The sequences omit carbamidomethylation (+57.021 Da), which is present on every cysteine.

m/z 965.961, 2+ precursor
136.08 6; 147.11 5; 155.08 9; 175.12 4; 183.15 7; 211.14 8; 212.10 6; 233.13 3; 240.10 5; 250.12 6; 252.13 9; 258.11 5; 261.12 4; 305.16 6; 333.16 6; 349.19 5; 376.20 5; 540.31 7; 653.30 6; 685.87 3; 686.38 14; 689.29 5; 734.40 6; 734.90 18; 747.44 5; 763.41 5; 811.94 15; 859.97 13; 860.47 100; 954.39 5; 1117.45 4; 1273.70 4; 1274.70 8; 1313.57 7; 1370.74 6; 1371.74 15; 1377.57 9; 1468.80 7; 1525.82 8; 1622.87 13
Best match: NYPNTFWM[Oxidation]NPQYVIK
Reliability: 60%
Could also be: nothing close
Observed mass: 1929.907 Da
Fragment ions: y1 147.11, y6 747.44, a2 250.12, immonium Y 136.08

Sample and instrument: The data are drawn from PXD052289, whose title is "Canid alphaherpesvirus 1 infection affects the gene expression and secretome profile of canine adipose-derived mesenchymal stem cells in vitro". Material from Canis lupus familiaris was analysed. Conditions of this sample: material: secretome (conditioned medium) of adipose-derived mesenchymal stem cells; medium: DMEM low glucose. Peptides were generated by digestion with trypsin. Mass spectrometer used: Q Exactive Plus.